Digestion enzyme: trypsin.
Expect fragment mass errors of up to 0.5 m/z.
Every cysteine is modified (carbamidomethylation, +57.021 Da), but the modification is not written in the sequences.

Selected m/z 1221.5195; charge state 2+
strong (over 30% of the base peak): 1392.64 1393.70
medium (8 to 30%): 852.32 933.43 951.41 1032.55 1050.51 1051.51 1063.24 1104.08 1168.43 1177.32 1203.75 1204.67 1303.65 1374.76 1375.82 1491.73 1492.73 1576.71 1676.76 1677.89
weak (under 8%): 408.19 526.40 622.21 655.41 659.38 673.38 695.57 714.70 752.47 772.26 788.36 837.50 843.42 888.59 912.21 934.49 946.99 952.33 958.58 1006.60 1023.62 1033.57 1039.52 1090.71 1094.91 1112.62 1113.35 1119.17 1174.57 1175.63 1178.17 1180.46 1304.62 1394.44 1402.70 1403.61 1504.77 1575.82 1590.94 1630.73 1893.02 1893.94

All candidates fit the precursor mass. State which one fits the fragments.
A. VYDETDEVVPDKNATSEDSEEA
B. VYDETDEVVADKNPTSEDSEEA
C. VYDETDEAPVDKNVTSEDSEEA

Option A. For the b and y ions, the match counts are 19 for A, 15 for B and 12 for C.

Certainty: 0.99
Peak labels:
- b14^2, 788.36
- b7, 852.32
- b8-H2O, 933.43
- b8-H2O M+1, 934.49
- b17^2, 946.99
- b8, 951.41
- b8 M+1, 952.33
- b9-H2O, 1032.55
- b9-H2O M+1, 1033.57
- b9, 1050.51
- b9 M+1, 1051.51
- y20^2, 1090.71
- b21^2, 1177.32
- y11, 1180.46
- y13, 1392.64
- y13 M+1, 1393.70
- y14, 1491.73
- b13, 1504.77
- b14, 1575.82
- b15, 1676.76
- b15 M+1, 1677.89
- b17, 1893.02
- b17 M+1, 1893.94